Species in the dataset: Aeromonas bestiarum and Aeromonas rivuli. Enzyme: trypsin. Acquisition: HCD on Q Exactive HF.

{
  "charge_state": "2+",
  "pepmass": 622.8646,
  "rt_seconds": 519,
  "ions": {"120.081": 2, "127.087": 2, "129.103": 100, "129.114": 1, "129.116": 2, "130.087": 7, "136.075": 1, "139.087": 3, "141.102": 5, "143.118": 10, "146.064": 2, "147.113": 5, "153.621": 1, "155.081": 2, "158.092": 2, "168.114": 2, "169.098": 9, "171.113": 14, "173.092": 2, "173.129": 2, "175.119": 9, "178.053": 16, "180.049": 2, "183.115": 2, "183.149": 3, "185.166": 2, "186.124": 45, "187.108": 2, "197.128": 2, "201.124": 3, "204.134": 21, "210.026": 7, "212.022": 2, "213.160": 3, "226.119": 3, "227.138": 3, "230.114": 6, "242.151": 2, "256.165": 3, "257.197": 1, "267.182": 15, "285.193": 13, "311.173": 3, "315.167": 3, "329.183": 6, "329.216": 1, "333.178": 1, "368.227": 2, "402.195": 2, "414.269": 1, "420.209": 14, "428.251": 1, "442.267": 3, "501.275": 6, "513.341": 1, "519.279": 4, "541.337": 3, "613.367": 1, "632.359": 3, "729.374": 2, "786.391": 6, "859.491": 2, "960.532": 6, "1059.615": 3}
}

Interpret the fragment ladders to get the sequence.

With m/z 622.8646 and charge 2+, the precursor has a neutral mass of 1243.715 Da.

Here is the y series, read from the C-terminus and starting from water plus a proton (19.018):
y1 147.113: +128.095 = K
y2 204.134: +57.021 = G
y3 333.178: +129.044 = E
y4 420.209: +87.031 = S
y5 519.279: +99.070 = V
y6 632.359: +113.080 = L/I
y8 859.491: +227.132 = a gap that could be A + R, or L/I + N, or Q + V
y9 960.532: +101.041 = T
y10 1059.615: +99.083 = V
From the final y ion to the whole peptide (MH+): 185.11 = a gap that could be G + K

For the b series, read from the N-terminus and start from a proton (1.007):
b2 186.124: +185.117 = a gap that could be G + K
b3 285.193: +99.069 = V
b 613.367: +328.174 = an open gap

From these steps alone: [gap 185.117]VT[gap 227.132]LVSEGK. L stands for leucine or isoleucine, which have the same mass.

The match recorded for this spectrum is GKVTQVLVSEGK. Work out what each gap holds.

- GK: calculated 185.116, observed 185.117
- QV: calculated 227.127, observed 227.132
Total: 1243.714 Da calculated, 1243.715 Da from the precursor.

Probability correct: 0.99
Explained peaks:
147.113 y1+ +K
204.134 y2+ +G
333.178 y3+ +E
420.209 y4+ +S
519.279 y5+ +V
632.359 y6+ +L
859.491 y8+ +QV
960.532 y9+ +T
1059.615 y10+ +V
186.124 b2+ +GK
285.193 b3+ +V
613.367 b6+ +TQV
129.103 y1-H2O+
130.087 y1-NH3+
187.108 y2-NH3+
315.167 y3-H2O+
402.195 y4-H2O+
168.114 b2-H2O+
169.098 b2-NH3+
267.182 b3-H2O+
368.227 b4-H2O+
257.197 a3+
173.129 int. VT-CO
183.115 int. VT-H2O
185.166 int. VL-CO
201.124 int. VT
213.160 int. VL
230.114 int. TQ
311.173 int. VTQ-H2O
329.183 int. VTQ
329.216 int. KVT
428.251 int. VTQV
442.267 int. TQVL